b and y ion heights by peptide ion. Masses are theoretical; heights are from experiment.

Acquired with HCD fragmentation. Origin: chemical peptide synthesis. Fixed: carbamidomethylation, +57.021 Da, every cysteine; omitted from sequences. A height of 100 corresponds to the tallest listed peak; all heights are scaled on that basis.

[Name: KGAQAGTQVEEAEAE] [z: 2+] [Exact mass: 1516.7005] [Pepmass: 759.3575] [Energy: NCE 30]
148.060;54 [y1]
186.124;1 [b2]
219.098;100 [y2]
257.161;3 [b3]
307.666;1 [b7^2]
348.140;12 [y3]
371.696;9 [b8^2]
385.219;8 [b4]
419.177;7 [y4]
421.230;25 [b9^2]
456.257;15 [b5]
485.751;53 [b10^2]
513.278;7 [b6]
548.220;3 [y5]
550.273;87 [b11^2]
585.791;39 [b12^2]
614.326;11 [b7]
650.312;9 [b13^2]
677.262;2 [y6]
685.831;1 [b14^2]
742.384;34 [b8]
776.331;1 [y7]
841.453;49 [b9]
970.495;34 [b10]
1099.538;31 [b11]
1170.575;24 [b12]
1299.618;26 [b13]
1370.655;2 [b14]

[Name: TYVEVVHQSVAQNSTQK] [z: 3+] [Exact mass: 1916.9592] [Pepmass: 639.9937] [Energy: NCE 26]
147.113;1 [y1]
265.118;27 [b2]
275.171;1 [y2]
364.187;4 [b3]
376.219;1 [y3]
388.698;1 [y7^2]
414.716;1 [b7^2]
438.233;1 [y8^2]
463.251;2 [y4]
493.229;1 [b4]
522.261;1 [b9^2]
571.796;1 [b10^2]
577.294;3 [y5]
592.298;1 [b5]
614.307;10 [y11^2]
663.842;8 [y12^2]
705.353;4 [y6]
713.376;8 [y13^2]
776.390;10 [y7]
777.897;34 [y14^2]
827.431;100 [y15^2]
828.425;4 [b7]
875.458;2 [y8]
908.963;7 [y16^2]
962.490;5 [y9]
1043.516;1 [b9]
1090.549;4 [y10]
1142.584;1 [b10]
1227.608;2 [y11]
1326.676;1 [y12]

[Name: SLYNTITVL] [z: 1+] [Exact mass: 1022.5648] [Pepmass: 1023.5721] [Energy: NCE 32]
201.123;56 [b2]
231.170;8 [y2]
332.218;6 [y3]
364.187;43 [b3]
478.230;28 [b4]
579.277;100 [b5]
692.361;13 [b6]
793.409;10 [b7]

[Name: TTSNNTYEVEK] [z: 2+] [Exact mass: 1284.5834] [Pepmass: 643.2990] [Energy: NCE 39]
147.113;85 [y1]
203.103;83 [b2]
276.155;88 [y2]
375.224;100 [y3]
504.266;84 [y4]
667.330;82 [y5]
768.377;51 [y6]
882.420;41 [y7]
996.463;22 [y8]
1083.495;41 [y9]

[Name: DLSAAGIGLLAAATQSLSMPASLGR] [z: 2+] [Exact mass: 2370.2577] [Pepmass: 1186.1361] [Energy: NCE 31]
175.119;6 [y1]
229.118;6 [b2]
232.140;17 [y2]
316.150;4 [b3]
345.224;7 [y3]
387.187;4 [b4]
432.257;11 [y4]
458.225;8 [b5]
503.294;2 [y5]
515.246;21 [b6]
600.346;100 [y6]
628.330;11 [b7]
685.352;16 [b8]
695.361;1 [y14^2]
731.387;18 [y7]
798.436;14 [b9]
818.419;27 [y8]
911.520;6 [b10]
931.503;10 [y9]
982.557;5 [b11]
1018.535;20 [y10]
1053.594;3 [b12]
1124.631;2 [b13]
1146.594;13 [y11]
1225.679;1 [b14]
1247.641;26 [y12]
1318.678;32 [y13]
1389.715;34 [y14]
1440.769;1 [b16]
1460.753;40 [y15]
1573.837;21 [y16]
1686.921;5 [y17]
1743.942;23 [y18]
1857.026;1 [y19]
1914.048;4 [y20]
1985.085;1 [y21]

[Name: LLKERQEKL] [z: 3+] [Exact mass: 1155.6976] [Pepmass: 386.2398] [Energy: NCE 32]
132.102;11 [y1]
227.175;6 [b2]
260.197;15 [y2]
337.203;1 [y5^2]
389.239;1 [y3]
401.725;7 [y6^2]
449.261;3 [b7^2]
465.772;100 [y7^2]
484.313;1 [b4]
513.309;9 [b8^2]
517.298;1 [y4]
522.314;48 [y8^2]
673.399;12 [y5]
802.442;45 [y6]
897.515;2 [b7]
930.537;15 [y7]

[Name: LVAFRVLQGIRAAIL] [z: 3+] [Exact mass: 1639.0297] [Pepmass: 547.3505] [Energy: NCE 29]
132.102;4 [y1]
213.160;10 [b2]
245.186;1 [y2]
284.197;1 [b3]
294.187;1 [b5^2]
343.721;1 [b6^2]
400.263;1 [b7^2]
543.361;1 [y5]
587.366;1 [b5]
605.393;1 [y11^2]
627.396;1 [b11^2]
656.445;1 [y6]
662.914;1 [b12^2]
678.927;7 [y12^2]
686.435;1 [b6]
698.433;8 [b13^2]
713.467;3 [y7]
714.446;100 [y13^2]
754.975;11 [b14^2]
763.980;14 [y14^2]
799.519;1 [b7]
841.525;1 [y8]
954.609;1 [y9]
1053.678;1 [y10]

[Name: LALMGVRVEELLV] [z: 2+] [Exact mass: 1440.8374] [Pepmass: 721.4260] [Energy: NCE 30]
118.086;6 [y1]
185.128;31 [b2]
231.170;39 [y2]
298.213;33 [b3]
429.253;4 [b4]
429.258;4 [y7^2]
485.281;10 [b9^2]
549.802;37 [b10^2]
606.344;5 [b11^2]
741.444;5 [b7]
840.512;4 [b8]
857.509;9 [y7]
969.555;11 [b9]
1013.599;27 [y9]
1098.598;87 [b10]
1144.639;21 [y10]
1211.682;100 [b11]
1257.724;11 [y11]
1324.766;10 [b12]

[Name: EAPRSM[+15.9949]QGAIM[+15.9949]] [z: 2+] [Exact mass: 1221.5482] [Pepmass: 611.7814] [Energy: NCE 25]
166.053;100 [y1]
201.087;4 [b2]
279.137;51 [y2]
298.140;1 [b3]
350.174;5 [y3]
407.196;7 [y4]
408.687;1 [b7^2]
437.198;5 [b8^2]
454.241;4 [b4]
472.716;26 [b9^2]
511.742;41 [y9^2]
529.258;12 [b10^2]
535.254;4 [y5]
541.273;1 [b5]
547.260;2 [y10^2]
682.290;1 [y6]
688.308;5 [b6]
769.322;2 [y7]
816.367;8 [b7]
873.388;6 [b8]
925.423;1 [y8]
944.425;46 [b9]
1022.476;11 [y9]
1057.510;58 [b10]

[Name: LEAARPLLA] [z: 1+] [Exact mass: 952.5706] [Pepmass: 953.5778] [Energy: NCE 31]
314.171;16 [b3]
413.276;37 [y4]
541.309;85 [b5]
569.377;20 [y5]
711.451;100 [y7]
864.530;31 [b8]

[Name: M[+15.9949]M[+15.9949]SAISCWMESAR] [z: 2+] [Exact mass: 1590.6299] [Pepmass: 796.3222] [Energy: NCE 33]
175.119;64 [y1]
295.078;73 [b2]
333.188;24 [y3]
382.110;12 [b3]
453.147;13 [b4]
570.252;15 [y9^2]
593.271;12 [y5]
779.350;30 [y6]
939.381;22 [y7]
1026.413;100 [y8]
1139.497;51 [y9]
1210.534;27 [y10]
1297.566;43 [y11]

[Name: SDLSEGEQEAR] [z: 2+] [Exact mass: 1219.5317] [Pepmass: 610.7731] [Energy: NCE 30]
175.119;16 [y1]
203.066;23 [b2]
246.156;9 [y2]
316.150;26 [b3]
375.199;11 [y3]
403.182;13 [b4]
409.686;4 [y7^2]
453.202;5 [y8^2]
503.257;17 [y4]
509.744;17 [y9^2]
632.300;13 [y5]
689.321;100 [y6]
818.364;53 [y7]
905.396;90 [y8]
1018.480;12 [y9]